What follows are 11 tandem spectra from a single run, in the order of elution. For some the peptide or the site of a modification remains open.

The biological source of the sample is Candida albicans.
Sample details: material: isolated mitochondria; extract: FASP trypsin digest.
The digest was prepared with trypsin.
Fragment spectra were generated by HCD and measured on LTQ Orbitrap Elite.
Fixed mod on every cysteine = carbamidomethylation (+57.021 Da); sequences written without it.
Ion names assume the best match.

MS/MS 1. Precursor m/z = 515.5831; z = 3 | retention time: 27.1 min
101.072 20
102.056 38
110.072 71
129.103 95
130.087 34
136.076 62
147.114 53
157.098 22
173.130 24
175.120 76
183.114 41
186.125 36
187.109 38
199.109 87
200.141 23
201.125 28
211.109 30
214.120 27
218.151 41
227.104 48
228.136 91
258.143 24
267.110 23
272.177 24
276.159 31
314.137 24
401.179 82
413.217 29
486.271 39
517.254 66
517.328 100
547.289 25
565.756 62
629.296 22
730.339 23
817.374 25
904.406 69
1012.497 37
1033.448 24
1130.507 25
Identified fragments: {"y1": 147.114, "y2": 276.159, "y3": 413.217, "y5": 629.296, "y6": 730.339, "y7": 817.374, "y8": 904.406, "y9": 1033.448, "y10": 1130.507, "y10 2+": 565.756, "b2": 228.136, "y1-H2O": 129.103, "y1-NH3": 130.087, "y2-H2O": 258.143, "b2-NH3": 211.109, "a2": 200.141, "internal-SPE": 314.137, "immonium E": 102.056, "immonium H": 110.072}
Possible sequences:
1. LNVSPESSTSEHEK as its M+1 isotope	0.99

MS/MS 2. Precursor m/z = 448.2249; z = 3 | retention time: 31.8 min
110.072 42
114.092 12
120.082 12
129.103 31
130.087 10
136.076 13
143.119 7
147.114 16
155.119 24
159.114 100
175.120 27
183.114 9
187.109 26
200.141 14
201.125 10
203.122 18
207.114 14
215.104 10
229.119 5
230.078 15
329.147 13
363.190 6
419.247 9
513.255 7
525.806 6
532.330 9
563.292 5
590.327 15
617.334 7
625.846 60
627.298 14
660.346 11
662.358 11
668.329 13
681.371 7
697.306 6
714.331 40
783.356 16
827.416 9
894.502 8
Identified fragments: {"y1": 175.120, "y4": 513.255, "y5": 627.298, "y6": 714.331, "y7": 827.416, "b2": 187.109, "y6-NH3": 697.306, "a2": 159.114, "internal-VDN": 329.147, "immonium H": 110.072}
Possible sequences:
1. SVVDNLSNSNHR as its M+1 isotope	0.99

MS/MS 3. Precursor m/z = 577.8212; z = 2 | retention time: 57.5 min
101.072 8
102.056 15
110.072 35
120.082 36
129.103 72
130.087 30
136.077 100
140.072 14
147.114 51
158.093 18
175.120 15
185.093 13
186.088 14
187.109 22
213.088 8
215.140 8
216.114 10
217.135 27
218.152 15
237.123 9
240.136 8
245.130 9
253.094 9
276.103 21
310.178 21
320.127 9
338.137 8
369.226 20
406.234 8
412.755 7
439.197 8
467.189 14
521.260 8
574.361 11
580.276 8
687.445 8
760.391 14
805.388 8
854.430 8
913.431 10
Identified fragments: {"y1": 147.114, "y2": 218.152, "y6": 574.361, "y7": 687.445, "y8 2+": 412.755, "b4": 467.189, "b5": 580.276, "y1-H2O": 129.103, "y1-NH3": 130.087, "b8-H2O": 805.388, "a2": 187.109, "a4": 439.197, "immonium H": 110.072}
Possible sequences:
1. DVDHIATALAK as its M+1 isotope	0.99

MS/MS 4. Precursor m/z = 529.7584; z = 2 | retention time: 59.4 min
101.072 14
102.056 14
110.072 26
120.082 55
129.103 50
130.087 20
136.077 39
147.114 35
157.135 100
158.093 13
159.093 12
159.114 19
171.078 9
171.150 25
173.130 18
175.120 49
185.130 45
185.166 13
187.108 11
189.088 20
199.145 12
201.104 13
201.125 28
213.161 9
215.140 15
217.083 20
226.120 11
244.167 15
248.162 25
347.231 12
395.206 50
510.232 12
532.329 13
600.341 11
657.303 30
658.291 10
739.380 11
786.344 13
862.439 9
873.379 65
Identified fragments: {"y1": 175.120, "y3": 395.206, "y4": 510.232, "y5": 657.303, "y6": 786.344, "y7": 873.379, "b2": 185.130, "y1-NH3": 158.093, "a2": 157.135, "a3": 244.167, "internal-LS-CO": 173.130, "internal-SE-CO": 189.088, "internal-LS": 201.125, "internal-SE": 217.083, "immonium E": 102.056, "immonium F": 120.082, "immonium Y": 136.077}
Possible sequences:
1. ALSEFDGYR as its M+1 isotope	0.99

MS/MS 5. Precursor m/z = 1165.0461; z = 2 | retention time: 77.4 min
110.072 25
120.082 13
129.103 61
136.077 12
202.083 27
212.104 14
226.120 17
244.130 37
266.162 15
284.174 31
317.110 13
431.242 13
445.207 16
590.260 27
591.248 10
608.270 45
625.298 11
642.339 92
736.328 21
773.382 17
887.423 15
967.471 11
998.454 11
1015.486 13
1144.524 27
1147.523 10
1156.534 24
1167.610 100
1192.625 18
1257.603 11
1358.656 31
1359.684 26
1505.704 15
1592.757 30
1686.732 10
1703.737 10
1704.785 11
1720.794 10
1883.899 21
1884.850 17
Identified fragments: {"y2": 284.174, "y3": 431.242, "y5": 642.339, "y6": 773.382, "y7": 887.423, "y8": 1015.486, "y9": 1144.524, "y10": 1257.603, "y11": 1358.656, "y13": 1592.757, "y15": 1883.899, "b2": 202.083, "b3": 317.110, "b4": 445.207, "b5": 608.270, "b6": 736.328, "b14": 1686.732, "y1-H2O": 129.103, "y2-H2O": 266.162, "y8-NH3": 998.454, "b5-H2O": 590.260, "b5-NH3": 591.248, "internal-PN": 212.104, "internal-DK": 244.130, "immonium H": 110.072, "immonium F": 120.082, "immonium Y": 136.077}
Possible sequences:
1. NSDKYQSFTIEQNMPNFHK as its M+1 isotope	0.99

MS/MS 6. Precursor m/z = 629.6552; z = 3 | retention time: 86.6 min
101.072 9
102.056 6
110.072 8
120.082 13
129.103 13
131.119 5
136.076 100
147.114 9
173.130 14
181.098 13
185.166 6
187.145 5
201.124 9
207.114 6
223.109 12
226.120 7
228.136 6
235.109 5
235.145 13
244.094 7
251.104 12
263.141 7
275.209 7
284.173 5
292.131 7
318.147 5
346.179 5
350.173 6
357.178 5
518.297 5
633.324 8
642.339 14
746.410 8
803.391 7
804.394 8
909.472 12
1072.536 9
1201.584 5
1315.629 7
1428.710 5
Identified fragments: {"y4": 346.179, "b11 2+": 642.339, "b11-H2O 2+": 633.324, "immonium Q": 101.072, "immonium E": 102.056}
Possible sequences:
1. KEQQQQKGTINGGGSGGGR	0.25
2. LQDDVVVDSLQFHQDK as its M+1 isotope	0.20
Different peptides fit this precursor.

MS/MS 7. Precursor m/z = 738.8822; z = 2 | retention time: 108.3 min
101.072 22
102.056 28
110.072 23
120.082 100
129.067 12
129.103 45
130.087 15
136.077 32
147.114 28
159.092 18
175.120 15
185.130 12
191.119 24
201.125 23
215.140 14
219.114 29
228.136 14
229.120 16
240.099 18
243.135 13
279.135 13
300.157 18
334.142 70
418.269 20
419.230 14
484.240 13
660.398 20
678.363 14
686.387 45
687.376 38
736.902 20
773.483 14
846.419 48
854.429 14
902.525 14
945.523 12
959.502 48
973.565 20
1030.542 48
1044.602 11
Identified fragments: {"y1": 175.120, "y6": 686.387, "y7": 846.419, "y8": 959.502, "y9": 1030.542, "b2": 219.114, "b3": 334.142, "a2": 191.119, "internal-IA": 185.130, "internal-DI-CO": 201.125, "internal-LE-CO": 215.140, "internal-DI": 229.120, "internal-LE": 243.135, "internal-ADI": 300.157, "immonium E": 102.056, "immonium F": 120.082}
Possible sequences:
1. FADIALCPLEATR	0.99
Termini: one end was not made by the enzyme

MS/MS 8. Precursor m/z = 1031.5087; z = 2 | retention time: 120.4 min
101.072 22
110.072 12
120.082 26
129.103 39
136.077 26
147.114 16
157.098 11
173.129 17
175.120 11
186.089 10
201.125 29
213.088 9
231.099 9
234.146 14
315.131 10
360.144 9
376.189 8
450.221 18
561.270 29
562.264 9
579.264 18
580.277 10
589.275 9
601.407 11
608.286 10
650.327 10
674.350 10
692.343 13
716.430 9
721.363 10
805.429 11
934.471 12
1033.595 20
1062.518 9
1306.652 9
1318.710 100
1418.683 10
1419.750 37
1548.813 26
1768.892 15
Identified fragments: {"y1": 147.114, "y2": 234.146, "y4": 450.221, "y5": 579.264, "y6": 692.343, "y7": 805.429, "y8": 934.471, "y9": 1062.518, "y12": 1418.683, "b2": 157.098, "a2": 129.103, "internal-QGE": 315.131, "immonium Q": 101.072}
Possible sequences:
1. GVQGETANELQELIESESK as its M+1 isotope	0.98

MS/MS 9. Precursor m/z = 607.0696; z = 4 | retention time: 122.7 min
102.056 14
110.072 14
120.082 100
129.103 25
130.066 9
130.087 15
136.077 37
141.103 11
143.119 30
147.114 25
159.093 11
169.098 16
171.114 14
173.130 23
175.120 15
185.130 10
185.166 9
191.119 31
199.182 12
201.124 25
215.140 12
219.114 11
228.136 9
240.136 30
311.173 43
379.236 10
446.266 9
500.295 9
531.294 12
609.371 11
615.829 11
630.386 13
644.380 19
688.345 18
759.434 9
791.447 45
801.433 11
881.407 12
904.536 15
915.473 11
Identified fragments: {"y1": 147.114, "y8": 881.407, "b2": 201.124, "y1-H2O": 129.103, "y1-NH3": 130.087, "a2": 173.130, "immonium E": 102.056, "immonium H": 110.072, "immonium F": 120.082}
Possible sequences:
1. LSPAVELLLHENNISNEDAFAK as its M+1 isotope	0.60

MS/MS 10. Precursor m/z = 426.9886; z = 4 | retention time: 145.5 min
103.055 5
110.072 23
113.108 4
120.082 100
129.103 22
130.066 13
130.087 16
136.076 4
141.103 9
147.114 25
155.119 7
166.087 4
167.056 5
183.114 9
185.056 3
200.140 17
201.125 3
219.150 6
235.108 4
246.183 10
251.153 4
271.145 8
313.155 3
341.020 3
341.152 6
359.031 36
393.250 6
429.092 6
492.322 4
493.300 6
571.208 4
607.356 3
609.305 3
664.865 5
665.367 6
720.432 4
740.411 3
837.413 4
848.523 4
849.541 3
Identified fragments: {"y1": 147.114, "y2": 246.183, "y3": 393.250, "y4": 492.322, "y5": 607.356, "y6": 720.432, "y7": 848.523, "y8 2+": 493.300, "y11 2+": 664.865, "y1-H2O": 129.103, "y1-NH3": 130.087, "a2": 200.140, "internal-LH": 251.153, "immonium H": 110.072, "immonium F": 120.082, "y11 2+ isotope": 665.367}
Possible sequences:
1. NLFDDLHKLDVFVK as its M+2 isotope	0.98

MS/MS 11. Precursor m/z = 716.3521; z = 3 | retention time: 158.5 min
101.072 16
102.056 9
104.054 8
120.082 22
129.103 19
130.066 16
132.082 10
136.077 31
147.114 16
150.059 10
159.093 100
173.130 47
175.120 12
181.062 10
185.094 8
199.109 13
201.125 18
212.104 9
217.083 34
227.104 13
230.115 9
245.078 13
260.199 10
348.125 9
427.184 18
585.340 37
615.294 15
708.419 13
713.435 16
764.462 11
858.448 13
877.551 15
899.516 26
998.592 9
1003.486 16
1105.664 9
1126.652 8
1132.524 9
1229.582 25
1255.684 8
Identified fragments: {"y1": 175.120, "y5": 585.340, "y6": 713.435, "y7": 899.516, "y8": 998.592, "y9": 1126.652, "y10": 1255.684, "y14 2+": 858.448, "b2": 245.078, "a2": 217.083, "internal-SEM": 348.125, "immonium Q": 101.072, "immonium E": 102.056, "immonium M": 104.054, "immonium W": 159.093}
Possible sequences:
1. DEWSEMLEQVWKPEIAR as its M+1 isotope	0.99